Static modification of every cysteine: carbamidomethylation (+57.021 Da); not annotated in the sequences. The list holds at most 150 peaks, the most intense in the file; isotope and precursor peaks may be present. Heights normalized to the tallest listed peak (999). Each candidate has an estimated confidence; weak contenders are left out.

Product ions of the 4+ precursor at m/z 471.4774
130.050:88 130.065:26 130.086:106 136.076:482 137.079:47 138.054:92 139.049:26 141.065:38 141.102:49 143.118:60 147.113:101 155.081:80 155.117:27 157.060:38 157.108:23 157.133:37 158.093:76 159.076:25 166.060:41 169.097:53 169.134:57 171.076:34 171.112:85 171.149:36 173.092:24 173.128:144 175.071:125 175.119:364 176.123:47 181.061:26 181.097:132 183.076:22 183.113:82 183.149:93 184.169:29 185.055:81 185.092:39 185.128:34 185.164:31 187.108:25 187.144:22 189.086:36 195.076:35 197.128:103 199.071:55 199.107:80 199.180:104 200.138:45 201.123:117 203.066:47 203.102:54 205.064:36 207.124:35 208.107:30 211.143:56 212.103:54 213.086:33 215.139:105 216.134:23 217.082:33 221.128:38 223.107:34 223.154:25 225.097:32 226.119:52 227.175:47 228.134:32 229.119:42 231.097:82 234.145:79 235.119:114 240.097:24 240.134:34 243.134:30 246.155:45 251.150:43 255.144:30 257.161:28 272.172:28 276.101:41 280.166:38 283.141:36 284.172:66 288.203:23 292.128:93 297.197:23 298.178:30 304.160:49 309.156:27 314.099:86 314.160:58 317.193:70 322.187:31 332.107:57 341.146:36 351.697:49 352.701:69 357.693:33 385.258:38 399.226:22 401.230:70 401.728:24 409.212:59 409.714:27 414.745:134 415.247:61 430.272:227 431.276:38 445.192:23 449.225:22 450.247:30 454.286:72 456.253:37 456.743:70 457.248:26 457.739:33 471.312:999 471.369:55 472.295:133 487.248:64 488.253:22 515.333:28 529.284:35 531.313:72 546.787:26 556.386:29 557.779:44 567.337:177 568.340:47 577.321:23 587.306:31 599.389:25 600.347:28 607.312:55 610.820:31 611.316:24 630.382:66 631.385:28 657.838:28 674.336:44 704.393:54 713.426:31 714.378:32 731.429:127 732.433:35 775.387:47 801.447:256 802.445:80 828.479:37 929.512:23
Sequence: DSEIAM[Oxidation]GAYQPHHLAAR
Estimated confidence: confident, 99%
Mass error: +0.7 ppm
Share of listed intensity explained: 31%
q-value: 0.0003
Order not fixed by the main ion series: D1-S2, A5-M6, G7-A8
What each peak is: y(1) (175.119), y(2) (246.155), y(3) (317.193), y(4) (430.272), y(5) (567.337), y(5)^2+ (284.172), y(6) (704.393), y(6)^2+ (352.701), y(7) (801.447), y(7)^2+ (401.230), y(8) (929.512), y(9)^2+ (546.787), y(11)^2+ (610.820), b(2) (203.066), b(3) (332.107), b(4) (445.192), y(1)-18 (157.108), y(1)-17 (158.093), y(8)-17^2+ (456.743), b(2)-18 (185.055), b(3)-18 (314.099), a(2) (175.071), int(AM[Oxidation]G) (276.101), int(GAY) (292.128), int(HLA) (322.187), Y immonium (136.076), Y immonium isotope (137.079), y(1) isotope (176.123), y(7)^2+ isotope (401.728), y(4) isotope (431.276), y(8)-17^2+ isotope (457.248), y(5) isotope (568.340), y(11)^2+ isotope (611.316), y(7) isotope (802.445)

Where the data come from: Proteins were proteolysed with trypsin. Fragmentation type: HCD.